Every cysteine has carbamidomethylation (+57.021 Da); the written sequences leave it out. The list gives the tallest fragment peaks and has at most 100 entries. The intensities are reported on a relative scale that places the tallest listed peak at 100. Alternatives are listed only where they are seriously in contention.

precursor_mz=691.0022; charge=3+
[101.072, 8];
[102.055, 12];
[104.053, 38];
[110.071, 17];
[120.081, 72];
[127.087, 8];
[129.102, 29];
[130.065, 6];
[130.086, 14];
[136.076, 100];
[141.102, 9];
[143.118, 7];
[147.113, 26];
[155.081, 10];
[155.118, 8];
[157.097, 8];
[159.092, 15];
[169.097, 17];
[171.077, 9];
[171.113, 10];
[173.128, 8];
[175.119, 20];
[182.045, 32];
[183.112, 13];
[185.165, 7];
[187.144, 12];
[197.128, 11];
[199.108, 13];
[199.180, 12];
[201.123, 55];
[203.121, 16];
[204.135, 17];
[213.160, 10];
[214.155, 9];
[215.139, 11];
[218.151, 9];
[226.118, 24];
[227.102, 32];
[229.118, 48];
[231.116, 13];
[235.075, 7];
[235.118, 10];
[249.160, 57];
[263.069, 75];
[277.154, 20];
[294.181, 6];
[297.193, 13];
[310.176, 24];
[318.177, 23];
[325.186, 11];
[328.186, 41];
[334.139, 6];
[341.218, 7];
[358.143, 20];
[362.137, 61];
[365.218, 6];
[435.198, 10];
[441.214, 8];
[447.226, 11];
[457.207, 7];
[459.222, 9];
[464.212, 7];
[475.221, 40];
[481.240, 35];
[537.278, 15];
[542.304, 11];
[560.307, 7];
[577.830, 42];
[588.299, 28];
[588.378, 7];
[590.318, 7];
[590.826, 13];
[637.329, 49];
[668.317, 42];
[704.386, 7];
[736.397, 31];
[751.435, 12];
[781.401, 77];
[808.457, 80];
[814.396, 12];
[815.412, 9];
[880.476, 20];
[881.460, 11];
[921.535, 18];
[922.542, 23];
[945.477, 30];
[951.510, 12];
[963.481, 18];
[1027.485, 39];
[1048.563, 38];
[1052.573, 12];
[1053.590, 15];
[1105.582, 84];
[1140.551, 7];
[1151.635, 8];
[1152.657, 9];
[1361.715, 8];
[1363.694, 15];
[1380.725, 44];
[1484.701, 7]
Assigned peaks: {"imm Y": 136.076, "b_2": 263.069, "b_3": 362.137, "y_6": 637.329, "b_4": 475.221, "y_10": 1027.485, "imm M": 104.053, "y_4": 481.240, "y_7": 736.397, "y_1-H2O": 129.102, "b_5": 588.299, "y_1": 147.113, "y_3": 318.177, "int. PEM": 358.143, "y_10-CH4SO": 963.481, "y_2": 204.135, "y_1-NH3": 130.086, "imm E": 102.055, "b_7": 814.396, "a_4": 447.226, "b_4-H2O": 457.207, "y_4-NH3": 464.212, "a_2": 235.075, "a_5": 560.307, "a_3": 334.139}
Proposed sequence: DM(+15.99)VILPEMVGSM(+15.99)VGVYNGK
Confidence in the match: 99%
Modified residues: oxidation on M2 and oxidation on M12 | Molecular formula: C89H147N21O29S3 | Calculated mass: 2069.9836 Da | Mass error: +0.6 ppm | Share of listed intensity explained: 33% | Bonds covered: 12 of 18 | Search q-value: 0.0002 | Organism: Danio rerio | Measured neutral mass: 2069.985 Da | Order not fixed by the main ion series: D1-M2, P6-E7, M8-V9, G10-M12, G14-V15

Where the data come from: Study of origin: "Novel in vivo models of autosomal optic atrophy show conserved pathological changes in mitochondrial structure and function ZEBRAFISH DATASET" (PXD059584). Species sampled: Danio rerio. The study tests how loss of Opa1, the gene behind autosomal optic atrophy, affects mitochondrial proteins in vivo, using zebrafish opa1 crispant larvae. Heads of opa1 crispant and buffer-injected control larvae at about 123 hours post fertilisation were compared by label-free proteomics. Experimental condition: material: larval heads. Digested with trypsin. The instrument used was Q Exactive. Fragment peaks have been charge-reduced to 1+ wherever their charge could be determined.